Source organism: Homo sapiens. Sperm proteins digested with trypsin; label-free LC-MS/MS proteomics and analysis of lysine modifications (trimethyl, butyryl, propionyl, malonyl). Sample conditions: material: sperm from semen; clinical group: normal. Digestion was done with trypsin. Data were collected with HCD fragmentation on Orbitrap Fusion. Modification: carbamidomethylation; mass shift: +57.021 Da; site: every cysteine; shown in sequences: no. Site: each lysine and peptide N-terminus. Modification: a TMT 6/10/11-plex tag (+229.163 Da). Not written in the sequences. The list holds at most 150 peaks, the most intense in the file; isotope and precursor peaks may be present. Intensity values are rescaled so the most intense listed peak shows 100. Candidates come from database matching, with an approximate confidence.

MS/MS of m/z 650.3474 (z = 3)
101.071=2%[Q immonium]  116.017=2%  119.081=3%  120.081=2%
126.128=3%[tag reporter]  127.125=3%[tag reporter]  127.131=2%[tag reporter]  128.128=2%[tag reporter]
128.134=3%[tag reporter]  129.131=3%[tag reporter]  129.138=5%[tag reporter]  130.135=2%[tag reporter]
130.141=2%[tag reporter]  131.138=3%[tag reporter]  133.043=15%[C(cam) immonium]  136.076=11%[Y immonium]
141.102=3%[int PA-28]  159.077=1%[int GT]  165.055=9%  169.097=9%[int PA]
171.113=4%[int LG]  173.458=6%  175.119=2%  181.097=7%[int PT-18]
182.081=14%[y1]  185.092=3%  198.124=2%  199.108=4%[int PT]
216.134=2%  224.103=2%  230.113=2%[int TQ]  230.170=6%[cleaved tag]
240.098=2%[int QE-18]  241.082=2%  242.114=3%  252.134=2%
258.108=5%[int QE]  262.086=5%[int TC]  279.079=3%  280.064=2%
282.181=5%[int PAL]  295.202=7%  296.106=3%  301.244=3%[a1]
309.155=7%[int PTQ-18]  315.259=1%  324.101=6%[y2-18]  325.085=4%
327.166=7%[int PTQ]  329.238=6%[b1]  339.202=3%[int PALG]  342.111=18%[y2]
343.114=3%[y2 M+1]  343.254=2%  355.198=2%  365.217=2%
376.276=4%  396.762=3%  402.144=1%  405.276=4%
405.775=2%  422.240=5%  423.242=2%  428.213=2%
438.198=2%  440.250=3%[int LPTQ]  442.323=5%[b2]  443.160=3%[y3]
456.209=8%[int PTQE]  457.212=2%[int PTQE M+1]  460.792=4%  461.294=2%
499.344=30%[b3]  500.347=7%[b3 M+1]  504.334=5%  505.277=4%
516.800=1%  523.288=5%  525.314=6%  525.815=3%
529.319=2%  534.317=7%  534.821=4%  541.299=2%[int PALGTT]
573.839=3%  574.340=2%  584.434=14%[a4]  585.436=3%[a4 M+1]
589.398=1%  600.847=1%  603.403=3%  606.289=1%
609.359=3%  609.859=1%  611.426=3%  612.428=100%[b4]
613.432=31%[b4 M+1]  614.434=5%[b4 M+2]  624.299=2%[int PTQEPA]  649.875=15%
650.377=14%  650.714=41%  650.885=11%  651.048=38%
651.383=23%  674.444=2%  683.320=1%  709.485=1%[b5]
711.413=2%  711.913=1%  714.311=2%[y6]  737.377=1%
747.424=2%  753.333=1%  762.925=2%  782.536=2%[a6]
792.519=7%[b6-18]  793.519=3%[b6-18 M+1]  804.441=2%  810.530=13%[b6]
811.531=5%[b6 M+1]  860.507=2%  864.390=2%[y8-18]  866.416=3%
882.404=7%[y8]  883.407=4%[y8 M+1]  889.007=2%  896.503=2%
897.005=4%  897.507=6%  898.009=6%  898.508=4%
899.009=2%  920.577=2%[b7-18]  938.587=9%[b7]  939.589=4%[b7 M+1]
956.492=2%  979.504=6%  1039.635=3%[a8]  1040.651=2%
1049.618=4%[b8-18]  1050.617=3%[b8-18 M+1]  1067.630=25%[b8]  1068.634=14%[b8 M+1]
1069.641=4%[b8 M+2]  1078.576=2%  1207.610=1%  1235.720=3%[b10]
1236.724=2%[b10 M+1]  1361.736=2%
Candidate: VLGLPTQEPALGTTCY - 0.99
Molecular formula: C84[13C]4H142N19[15N]O27S
Theoretical neutral mass: 1948.0179 Da
Measured neutral mass: 1948.020 Da
Peptide ends: one end was not made by the enzyme